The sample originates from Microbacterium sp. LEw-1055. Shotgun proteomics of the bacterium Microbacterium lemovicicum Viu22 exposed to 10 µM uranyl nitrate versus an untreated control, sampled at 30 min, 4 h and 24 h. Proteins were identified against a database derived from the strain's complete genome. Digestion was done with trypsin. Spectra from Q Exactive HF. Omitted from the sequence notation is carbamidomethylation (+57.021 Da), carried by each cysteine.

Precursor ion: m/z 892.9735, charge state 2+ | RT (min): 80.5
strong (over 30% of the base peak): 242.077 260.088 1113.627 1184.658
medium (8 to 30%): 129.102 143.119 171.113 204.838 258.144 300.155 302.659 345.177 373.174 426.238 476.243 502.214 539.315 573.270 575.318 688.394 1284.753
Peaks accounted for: y5 at 476.24, y6 at 575.32, y7 at 688.39, y11 at 1113.63, y12 at 1184.66, b3 at 260.09, b4 at 373.17, b5 at 502.21, y1-H2O at 129.10, b3-H2O at 242.08, a4 at 345.18, internal-GL-CO at 143.12, internal-GL at 171.11, internal-SGL at 258.14, internal-GLE at 300.16, internal-PSQI at 426.24, internal-PSQII at 539.32
Sequence: DSGLEVAPSQIIVTNGGK (prob. 90%)
PTMs: none
Elemental formula: C76H129N21O28
Mass error: +0.5 ppm
Intensity explained: 90%
Measured neutral mass: 1783.932 Da
Order not fixed by the main ion series: D1-G3, P8-I11, T14-K18